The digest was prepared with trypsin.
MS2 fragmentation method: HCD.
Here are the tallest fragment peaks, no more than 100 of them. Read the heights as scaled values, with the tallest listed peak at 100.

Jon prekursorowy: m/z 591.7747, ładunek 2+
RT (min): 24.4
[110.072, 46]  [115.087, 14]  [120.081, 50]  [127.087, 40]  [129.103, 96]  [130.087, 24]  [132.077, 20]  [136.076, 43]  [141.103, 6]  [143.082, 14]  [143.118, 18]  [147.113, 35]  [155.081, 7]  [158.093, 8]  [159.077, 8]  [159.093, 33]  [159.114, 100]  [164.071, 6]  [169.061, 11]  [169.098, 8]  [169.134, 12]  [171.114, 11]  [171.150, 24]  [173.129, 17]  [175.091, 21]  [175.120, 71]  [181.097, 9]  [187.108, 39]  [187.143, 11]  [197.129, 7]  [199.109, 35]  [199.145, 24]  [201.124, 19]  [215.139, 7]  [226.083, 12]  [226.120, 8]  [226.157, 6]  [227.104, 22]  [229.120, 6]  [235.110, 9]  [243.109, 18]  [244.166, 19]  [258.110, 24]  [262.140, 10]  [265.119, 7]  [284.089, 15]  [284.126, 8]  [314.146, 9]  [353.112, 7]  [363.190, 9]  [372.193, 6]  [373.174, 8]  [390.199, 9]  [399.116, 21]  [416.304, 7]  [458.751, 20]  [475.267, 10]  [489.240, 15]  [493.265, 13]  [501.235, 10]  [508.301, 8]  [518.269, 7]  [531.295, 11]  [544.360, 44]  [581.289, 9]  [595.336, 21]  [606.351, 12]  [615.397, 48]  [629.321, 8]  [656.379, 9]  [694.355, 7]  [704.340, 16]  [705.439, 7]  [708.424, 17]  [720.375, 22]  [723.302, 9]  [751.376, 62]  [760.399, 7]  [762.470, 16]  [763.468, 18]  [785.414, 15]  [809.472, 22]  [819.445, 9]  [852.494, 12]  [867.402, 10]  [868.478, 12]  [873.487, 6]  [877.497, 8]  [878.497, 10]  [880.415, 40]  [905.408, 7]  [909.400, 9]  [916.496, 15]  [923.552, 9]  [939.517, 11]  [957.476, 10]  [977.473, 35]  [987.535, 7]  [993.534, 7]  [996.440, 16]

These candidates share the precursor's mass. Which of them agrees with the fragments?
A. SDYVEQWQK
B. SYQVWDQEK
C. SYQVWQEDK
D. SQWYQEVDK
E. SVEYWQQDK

It's E: SVEYWQQDK.

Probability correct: 98%
Ions assigned: 159.114 a2; 129.103 y1-H2O; 136.076 imm Y; 187.108 b2; 147.113 y1; 159.093 imm W; 130.087 y1-NH3; 996.440 y7; 704.340 y5; 867.402 y6; 501.235 y4-NH3; 262.140 y2; 390.199 y3; 373.174 y3-NH3; 169.098 b2-H2O; 372.193 y3-H2O